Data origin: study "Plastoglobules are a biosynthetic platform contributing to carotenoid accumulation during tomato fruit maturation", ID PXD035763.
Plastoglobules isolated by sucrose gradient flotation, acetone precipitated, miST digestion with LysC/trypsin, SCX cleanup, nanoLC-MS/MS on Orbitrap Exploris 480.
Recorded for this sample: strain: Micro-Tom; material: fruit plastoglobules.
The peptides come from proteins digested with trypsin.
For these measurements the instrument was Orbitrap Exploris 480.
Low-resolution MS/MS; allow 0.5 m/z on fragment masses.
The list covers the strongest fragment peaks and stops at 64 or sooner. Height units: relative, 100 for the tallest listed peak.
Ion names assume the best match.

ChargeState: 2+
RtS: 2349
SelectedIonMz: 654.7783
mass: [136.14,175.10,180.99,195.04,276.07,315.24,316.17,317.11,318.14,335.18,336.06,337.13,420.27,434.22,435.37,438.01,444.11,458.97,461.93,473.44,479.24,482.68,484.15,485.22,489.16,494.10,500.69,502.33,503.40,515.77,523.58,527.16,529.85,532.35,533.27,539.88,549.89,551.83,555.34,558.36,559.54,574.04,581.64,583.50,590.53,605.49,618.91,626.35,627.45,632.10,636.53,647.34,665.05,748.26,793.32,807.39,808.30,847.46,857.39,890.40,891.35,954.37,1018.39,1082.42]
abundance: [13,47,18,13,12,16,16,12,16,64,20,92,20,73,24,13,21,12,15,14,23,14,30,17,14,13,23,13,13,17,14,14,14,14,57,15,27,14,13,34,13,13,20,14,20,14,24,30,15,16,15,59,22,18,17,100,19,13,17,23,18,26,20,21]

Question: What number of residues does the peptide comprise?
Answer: It has 10 residues.

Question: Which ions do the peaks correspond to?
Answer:
175.10 → y1
335.18 → y2
434.22 → y3
533.27 → y4
647.34 → y5
807.39 → y6
954.37 → y7
1082.42 → y8
502.33 → b4
318.14 → y2-NH3
337.13 → b3-H2O
484.15 → b4-H2O
857.39 → b7-H2O
748.26 → a6
435.37 → y3 M+1
808.30 → y6 M+1

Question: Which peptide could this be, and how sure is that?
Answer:
1) EPQM[+15.9949]C[+57.0215]NVVC[+57.0215]R | 99%

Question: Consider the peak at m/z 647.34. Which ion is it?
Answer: Ion: y5. m/z: 647.34. Corresponds to the last 5 residues (NVVCR), charge 1+.

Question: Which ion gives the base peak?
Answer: You are looking at y6 at m/z 807.39, which corresponds to the last 6 residues (CNVVCR), charge 1+.

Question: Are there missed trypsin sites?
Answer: Zero.